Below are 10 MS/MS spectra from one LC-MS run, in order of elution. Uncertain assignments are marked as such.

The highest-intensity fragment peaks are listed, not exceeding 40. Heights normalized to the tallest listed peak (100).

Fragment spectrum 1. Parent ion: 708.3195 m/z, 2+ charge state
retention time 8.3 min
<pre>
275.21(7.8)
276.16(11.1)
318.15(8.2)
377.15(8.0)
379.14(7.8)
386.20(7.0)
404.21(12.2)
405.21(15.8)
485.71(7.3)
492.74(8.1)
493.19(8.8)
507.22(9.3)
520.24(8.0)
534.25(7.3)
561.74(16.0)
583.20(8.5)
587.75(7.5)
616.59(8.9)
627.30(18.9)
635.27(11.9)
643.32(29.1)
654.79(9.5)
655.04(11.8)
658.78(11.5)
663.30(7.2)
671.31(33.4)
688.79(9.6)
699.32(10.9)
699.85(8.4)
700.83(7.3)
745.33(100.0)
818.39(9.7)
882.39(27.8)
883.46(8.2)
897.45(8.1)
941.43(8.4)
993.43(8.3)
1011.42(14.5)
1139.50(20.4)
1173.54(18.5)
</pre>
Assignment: YLQEHPEDQEK, probability 99%
Modifications: none
Elemental formula: C61H90N16O23
Interpreted peaks:
- 276.16: y2
- 386.20: y3-H2O
- 404.21: y3
- 405.21: b3
- 534.25: b4
- 561.74: b9-H2O^2+
- 635.27: b10^2+
- 643.32: a5
- 671.31: b5
- 699.32: precursor-H2O^2+
- 745.33: y6
- 882.39: y7
- 993.43: y8-H2O
- 1011.42: y8
- 1139.50: y9

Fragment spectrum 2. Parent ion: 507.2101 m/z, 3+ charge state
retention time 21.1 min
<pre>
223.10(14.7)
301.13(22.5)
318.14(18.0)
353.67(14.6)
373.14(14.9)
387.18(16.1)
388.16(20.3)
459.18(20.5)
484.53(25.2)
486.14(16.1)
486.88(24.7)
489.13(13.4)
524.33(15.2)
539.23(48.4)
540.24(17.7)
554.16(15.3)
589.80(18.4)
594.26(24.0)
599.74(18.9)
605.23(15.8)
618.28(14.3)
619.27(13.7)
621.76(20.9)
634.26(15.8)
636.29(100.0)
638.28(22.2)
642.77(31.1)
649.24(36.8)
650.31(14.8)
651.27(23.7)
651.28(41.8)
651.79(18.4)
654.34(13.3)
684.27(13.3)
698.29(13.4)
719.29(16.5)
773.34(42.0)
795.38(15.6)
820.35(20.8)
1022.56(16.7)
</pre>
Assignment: AM(ox)NNNWHPGC(cam)FR, probability 90%
Modifications: oxidation on M2 and carbamidomethylation on C10
Elemental formula: C64H90N22O18S2
Interpreted peaks:
- 387.18: y6^2+
- 539.23: y4
- 594.26: y9^2+
- 619.27: y5-NH3
- 636.29: y5
- 642.77: y10-NH3^2+
- 651.28: y10^2+
- 773.34: y6

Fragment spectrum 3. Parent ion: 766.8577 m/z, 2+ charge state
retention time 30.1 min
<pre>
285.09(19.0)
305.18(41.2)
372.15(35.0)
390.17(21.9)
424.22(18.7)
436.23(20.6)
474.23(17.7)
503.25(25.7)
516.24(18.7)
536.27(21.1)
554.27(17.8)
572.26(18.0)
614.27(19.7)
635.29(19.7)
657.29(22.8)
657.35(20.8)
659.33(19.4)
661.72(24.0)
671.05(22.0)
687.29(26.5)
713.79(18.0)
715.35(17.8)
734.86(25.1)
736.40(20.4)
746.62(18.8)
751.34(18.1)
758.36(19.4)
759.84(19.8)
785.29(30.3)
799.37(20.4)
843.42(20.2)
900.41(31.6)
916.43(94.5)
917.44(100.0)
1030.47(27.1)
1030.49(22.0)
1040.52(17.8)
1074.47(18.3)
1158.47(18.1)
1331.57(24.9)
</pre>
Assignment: EM(ox)ILNPEGDVNSAK, probability 90%
Modifications: oxidation on M2
Elemental formula: C63H105N17O25S
Interpreted peaks:
- 305.18: y3
- 372.15: b3-H2O
- 390.17: b3
- 503.25: b4
- 734.86: precursor-CH4SO^2+
- 758.36: precursor-NH3^2+
- 900.41: b8
- 916.43: y9
- 917.44: y9 isotope
- 1030.47: y10

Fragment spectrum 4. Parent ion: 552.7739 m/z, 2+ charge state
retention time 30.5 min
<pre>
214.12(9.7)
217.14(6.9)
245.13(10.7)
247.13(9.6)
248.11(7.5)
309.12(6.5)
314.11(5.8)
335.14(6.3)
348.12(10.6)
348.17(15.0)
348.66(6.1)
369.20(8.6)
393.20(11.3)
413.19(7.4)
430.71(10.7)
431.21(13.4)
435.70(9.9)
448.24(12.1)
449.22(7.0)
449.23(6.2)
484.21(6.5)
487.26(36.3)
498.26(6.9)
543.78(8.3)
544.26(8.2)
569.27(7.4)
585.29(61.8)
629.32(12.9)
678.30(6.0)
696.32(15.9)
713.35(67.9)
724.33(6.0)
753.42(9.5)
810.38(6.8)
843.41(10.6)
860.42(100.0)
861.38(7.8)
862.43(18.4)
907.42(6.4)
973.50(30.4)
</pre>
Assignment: MLFQHLC(cam)R, probability 99%
Modifications: carbamidomethylation on C7
Elemental formula: C48H77N15O11S2
Interpreted peaks:
- 217.14: a2
- 245.13: b2
- 335.14: y2
- 348.66: y5-NH3^2+
- 413.19: internal-FQH
- 430.71: y6^2+
- 431.21: y3-NH3
- 448.24: y3
- 487.26: y7^2+
- 543.78: precursor-H2O^2+
- 544.26: precursor-NH3^2+
- 585.29: y4
- 696.32: y5-NH3
- 713.35: y5
- 843.41: y6-NH3
- 860.42: y6
- 973.50: y7

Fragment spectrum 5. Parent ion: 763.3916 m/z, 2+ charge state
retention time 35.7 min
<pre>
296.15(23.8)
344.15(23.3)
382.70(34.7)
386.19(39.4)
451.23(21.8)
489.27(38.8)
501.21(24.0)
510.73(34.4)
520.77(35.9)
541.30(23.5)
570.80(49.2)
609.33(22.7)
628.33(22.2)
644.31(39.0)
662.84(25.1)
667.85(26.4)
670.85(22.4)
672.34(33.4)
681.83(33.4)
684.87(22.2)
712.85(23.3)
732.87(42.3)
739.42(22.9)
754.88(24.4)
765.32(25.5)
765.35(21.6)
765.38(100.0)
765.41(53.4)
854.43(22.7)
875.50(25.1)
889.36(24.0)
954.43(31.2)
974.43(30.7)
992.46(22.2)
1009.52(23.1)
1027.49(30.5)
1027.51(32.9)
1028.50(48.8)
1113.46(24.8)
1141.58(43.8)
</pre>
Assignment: GGASIIQC(cam)HILNDK, probability 90%
Modifications: carbamidomethylation on C8
Elemental formula: C64H108N20O21S
Interpreted peaks:
- 489.27: y4
- 570.80: y9^2+
- 609.33: b7-H2O
- 670.85: y11^2+
- 681.83: b13-NH3^2+
- 739.42: y6
- 754.88: precursor-NH3^2+
- 1027.49: y8

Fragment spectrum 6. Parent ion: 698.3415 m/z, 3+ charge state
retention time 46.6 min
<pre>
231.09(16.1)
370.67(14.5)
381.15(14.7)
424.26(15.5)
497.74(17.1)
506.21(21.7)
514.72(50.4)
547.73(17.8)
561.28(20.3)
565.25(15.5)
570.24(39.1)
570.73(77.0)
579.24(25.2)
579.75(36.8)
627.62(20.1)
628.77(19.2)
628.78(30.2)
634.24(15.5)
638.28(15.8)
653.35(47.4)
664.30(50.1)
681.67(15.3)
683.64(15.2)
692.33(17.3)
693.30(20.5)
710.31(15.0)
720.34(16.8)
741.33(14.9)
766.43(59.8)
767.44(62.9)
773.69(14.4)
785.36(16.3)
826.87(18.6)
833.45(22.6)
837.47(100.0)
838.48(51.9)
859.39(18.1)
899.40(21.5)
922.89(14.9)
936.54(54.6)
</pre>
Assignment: KHENEFNEEVALTEIYK, probability 99%
Modifications: none
Elemental formula: C93H141N23O32
Interpreted peaks:
- 381.15: internal-HEN
- 506.21: b8-NH3^2+
- 514.72: b8^2+
- 570.24: b9-H2O^2+
- 570.73: b9-NH3^2+
- 579.24: b9^2+
- 628.78: b10^2+
- 638.28: b5
- 653.35: y5
- 664.30: b11^2+
- 692.33: precursor-H2O^3+
- 766.43: y6
- 785.36: b6
- 826.87: b14-H2O^2+
- 837.47: y7
- 899.40: b7
- 936.54: y8

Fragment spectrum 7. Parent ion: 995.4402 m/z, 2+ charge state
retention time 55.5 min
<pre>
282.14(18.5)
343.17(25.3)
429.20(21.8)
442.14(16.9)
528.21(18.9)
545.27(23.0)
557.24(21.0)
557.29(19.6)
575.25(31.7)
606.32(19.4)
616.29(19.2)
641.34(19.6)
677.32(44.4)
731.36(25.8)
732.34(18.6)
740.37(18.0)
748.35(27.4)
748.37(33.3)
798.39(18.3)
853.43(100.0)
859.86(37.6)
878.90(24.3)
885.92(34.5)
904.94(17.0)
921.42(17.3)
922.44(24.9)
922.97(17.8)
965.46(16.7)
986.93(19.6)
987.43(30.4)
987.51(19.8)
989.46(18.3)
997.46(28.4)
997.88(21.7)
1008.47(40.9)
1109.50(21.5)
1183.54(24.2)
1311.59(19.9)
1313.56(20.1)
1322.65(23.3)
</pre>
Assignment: VTAGDMGSYTC(cam)VAENMVGK, probability 60%; alternatively something unlisted, probability 40%
Interpreted peaks:
- 557.24: b6-H2O
- 575.25: b6
- 677.32: y6
- 748.37: y7
- 859.86: y16^2+
- 986.93: precursor-NH3^2+
- 987.43: precursor-NH3^2+ isotope
- 989.46: y9-H2O
- 1313.56: b13

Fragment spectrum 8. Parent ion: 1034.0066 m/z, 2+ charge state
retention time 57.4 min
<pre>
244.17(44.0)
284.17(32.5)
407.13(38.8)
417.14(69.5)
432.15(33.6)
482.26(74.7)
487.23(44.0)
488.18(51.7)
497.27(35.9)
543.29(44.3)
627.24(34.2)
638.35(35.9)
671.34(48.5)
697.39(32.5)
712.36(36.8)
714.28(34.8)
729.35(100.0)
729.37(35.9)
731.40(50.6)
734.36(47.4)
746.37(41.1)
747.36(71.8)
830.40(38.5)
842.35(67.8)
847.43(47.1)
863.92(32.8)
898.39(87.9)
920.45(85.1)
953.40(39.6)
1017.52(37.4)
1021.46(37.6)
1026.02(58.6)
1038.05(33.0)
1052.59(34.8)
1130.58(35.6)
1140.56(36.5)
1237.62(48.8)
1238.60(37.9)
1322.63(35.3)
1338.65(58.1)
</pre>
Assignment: VEIC(cam)NLTPDALEEDAIHK, probability 90%
Modifications: carbamidomethylation on C4
Elemental formula: C88H143N23O32S
Interpreted peaks:
- 284.17: y2
- 712.36: y6
- 729.37: b6
- 830.40: b7
- 1140.56: y10
- 1237.62: y11
- 1338.65: y12

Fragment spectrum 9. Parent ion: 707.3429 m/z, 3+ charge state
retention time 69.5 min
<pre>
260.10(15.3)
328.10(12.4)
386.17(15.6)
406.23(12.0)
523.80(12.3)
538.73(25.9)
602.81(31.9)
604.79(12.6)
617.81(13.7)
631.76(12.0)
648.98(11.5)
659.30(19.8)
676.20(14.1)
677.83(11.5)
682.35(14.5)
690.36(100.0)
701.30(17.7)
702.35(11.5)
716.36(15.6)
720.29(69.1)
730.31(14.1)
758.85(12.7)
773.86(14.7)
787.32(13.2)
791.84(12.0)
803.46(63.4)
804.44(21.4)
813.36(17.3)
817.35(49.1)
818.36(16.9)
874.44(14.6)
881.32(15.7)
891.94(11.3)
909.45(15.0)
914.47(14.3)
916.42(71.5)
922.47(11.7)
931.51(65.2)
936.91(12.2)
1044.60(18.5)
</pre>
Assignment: FGRDEDPVC(cam)LQLDDILSK, probability 90%
Modifications: carbamidomethylation on C9
Elemental formula: C91H146N24O32S
Interpreted peaks:
- 538.73: b9^2+
- 602.81: y10^2+
- 659.30: b11^2+
- 690.36: y6
- 720.29: b6
- 803.46: y7
- 817.35: b7
- 914.47: y8-NH3
- 916.42: b8
- 931.51: y8
- 1044.60: y9

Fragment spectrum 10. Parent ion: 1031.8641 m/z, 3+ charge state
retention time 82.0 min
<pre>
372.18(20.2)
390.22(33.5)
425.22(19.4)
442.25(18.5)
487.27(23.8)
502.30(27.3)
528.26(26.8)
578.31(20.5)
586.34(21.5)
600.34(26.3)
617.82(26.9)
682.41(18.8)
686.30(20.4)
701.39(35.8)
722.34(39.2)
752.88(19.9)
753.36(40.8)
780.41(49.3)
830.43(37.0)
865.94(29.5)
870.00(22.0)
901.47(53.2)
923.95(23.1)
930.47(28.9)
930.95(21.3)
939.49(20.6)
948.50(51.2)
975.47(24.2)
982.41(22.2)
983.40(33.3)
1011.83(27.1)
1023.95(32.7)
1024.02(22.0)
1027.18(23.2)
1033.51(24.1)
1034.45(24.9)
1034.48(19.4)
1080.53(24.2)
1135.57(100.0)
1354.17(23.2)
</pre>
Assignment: LIPPEETPAPETDINLEVSFAEQALNQK, probability 90%
Modifications: none
Elemental formula: C137H217N33O48
Interpreted peaks:
- 502.30: y4
- 617.82: y11^2+
- 701.39: y6
- 780.41: b7
- 830.43: y7
- 901.47: y8
- 948.50: b9
- 1135.57: y10

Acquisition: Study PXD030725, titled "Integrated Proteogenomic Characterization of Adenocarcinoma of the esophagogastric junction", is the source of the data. Sample organism: Homo sapiens. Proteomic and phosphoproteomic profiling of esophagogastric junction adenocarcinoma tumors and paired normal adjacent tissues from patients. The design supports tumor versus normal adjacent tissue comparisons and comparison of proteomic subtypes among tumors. Tissue ground under liquid nitrogen, lysed, TCA precipitated, trypsin digested; phosphopeptides enriched by IMAC; nanoElute reversed-phase gradient, timsTOF Pro in PASEF mode. Recorded for this sample: material: esophagogastric junction tissue. The sample was digested using trypsin.